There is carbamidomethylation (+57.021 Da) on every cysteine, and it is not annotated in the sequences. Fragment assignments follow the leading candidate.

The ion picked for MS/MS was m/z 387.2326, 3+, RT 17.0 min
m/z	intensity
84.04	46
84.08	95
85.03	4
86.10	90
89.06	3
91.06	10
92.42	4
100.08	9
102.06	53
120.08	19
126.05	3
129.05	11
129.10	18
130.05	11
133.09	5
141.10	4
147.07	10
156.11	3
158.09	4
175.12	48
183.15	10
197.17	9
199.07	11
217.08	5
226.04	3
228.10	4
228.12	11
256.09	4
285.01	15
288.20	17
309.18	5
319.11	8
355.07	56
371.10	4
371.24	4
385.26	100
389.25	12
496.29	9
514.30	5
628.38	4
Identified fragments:
84.04,Imm-E-H2O
84.08,Imm-K-NH3
86.10,Imm-L/I
102.06,Imm-E
120.08,Imm-F
158.09,y1-NH3+
175.12,y1+
199.07,internal SE-H2O
217.08,internal SE
288.20,y2+
371.24,b3-H2O+
385.26,y3+
389.25,b3+
496.29,y4-H2O+
514.30,y4+
628.38,b6-H2O+
Match: KFLLGSEPLR
Match probability: 0.99
PTMs: none | Elemental formula: C54H90N14O14 | Matched intensity: 70% | Backbone bonds with an ion: 5 of 9 | Protein match: Non-peptidase homolog YmxG (ymxG, O25371) | Neutral mass: 1158.676 Da | Residues the ladder does not order: K1-L3, L4-S6

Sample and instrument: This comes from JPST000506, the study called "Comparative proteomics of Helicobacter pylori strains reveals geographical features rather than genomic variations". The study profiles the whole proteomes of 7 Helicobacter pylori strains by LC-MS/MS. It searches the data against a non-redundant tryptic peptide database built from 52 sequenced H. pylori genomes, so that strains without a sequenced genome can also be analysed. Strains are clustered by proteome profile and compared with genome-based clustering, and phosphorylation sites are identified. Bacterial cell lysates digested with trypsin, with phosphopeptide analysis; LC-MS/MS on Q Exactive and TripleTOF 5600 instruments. Sample details: organism: Helicobacter pylori. Protease used: trypsin.